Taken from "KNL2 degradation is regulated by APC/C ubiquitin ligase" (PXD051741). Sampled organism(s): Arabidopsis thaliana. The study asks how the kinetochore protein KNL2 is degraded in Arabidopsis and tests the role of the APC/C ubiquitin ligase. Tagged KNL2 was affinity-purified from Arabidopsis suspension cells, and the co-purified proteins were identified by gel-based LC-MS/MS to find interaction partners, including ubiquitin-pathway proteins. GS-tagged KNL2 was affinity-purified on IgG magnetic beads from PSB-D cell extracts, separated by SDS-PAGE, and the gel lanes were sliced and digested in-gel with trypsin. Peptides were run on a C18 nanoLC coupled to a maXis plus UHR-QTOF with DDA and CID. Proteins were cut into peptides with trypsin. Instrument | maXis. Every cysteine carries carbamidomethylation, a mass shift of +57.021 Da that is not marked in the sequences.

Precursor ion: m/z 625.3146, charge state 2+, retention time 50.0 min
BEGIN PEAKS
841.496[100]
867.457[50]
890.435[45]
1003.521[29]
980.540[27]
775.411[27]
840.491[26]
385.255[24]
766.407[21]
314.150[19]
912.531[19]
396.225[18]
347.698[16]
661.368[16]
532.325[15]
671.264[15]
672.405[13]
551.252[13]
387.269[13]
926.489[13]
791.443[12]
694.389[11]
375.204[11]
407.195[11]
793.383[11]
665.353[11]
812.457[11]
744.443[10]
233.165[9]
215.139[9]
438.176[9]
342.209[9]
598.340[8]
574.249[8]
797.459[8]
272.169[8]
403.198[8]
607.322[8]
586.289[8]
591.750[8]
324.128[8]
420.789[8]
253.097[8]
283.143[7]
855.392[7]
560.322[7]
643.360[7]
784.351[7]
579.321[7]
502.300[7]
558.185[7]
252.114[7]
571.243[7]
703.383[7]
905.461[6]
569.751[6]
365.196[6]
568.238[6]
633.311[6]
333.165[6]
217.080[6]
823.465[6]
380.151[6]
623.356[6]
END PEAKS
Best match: DAHNLLEYFK
Reliability: probable, 90%
Competing matches: nothing close
Mods: none | Elemental formula: C58H84N14O17 | Theoretical neutral mass: 1248.6139 Da | Precursor error: +0.6 ppm | Explained intensity: 8% | Bond coverage: 5 of 9 | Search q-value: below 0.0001 | Precursor neutral mass: 1248.615 Da | Order taken from the database: D1-H3, Y8-K10
Fragment assignments: 324.128: b3 | 438.176: b4 | 551.252: b5 | 586.289: y4 | 793.383: b7 | 812.457: y6 | 926.489: y7